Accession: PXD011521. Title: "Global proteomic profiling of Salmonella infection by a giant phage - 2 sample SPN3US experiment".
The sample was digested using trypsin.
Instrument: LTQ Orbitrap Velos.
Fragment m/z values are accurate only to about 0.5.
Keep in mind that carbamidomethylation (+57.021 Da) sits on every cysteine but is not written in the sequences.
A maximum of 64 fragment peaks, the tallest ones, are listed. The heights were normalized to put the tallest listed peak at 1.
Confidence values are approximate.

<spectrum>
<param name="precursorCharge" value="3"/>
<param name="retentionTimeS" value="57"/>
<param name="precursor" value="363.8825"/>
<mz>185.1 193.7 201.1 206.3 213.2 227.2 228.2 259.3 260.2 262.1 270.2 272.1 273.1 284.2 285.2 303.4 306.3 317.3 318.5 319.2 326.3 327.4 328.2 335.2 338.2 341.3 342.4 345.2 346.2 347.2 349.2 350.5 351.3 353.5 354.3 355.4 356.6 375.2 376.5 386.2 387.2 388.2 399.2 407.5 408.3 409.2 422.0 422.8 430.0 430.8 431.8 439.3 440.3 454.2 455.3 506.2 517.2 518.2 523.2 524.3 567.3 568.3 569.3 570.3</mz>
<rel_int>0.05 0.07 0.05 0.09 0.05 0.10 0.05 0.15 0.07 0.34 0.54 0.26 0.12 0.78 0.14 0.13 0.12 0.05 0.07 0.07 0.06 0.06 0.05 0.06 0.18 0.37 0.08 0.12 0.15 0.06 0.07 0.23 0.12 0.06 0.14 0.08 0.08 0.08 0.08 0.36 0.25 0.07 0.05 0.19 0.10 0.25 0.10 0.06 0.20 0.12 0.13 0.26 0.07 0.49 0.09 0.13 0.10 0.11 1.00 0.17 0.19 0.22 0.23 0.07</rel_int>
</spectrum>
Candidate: VLQLINAYR (99%)
PTMs: none; Elemental formula: C50H84N14O13; Calculated mass: 1088.6342 Da; Precursor error: -7.8 ppm; Explained intensity: 41%; Bonds covered: 6 of 8; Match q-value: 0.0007; Measured neutral mass: 1088.626 Da
Peak identities:
m/z 185.1: a2
m/z 213.2: b2
m/z 262.1: y4²⁺
m/z 284.2: b5²⁺
m/z 338.2: y2
m/z 341.3: b6²⁺
m/z 375.2: y6²⁺
m/z 409.2: y3
m/z 439.3: y7²⁺
m/z 454.2: b4
m/z 455.3: b4 13C
m/z 523.2: y4
m/z 524.3: y4 13C
m/z 567.3: b5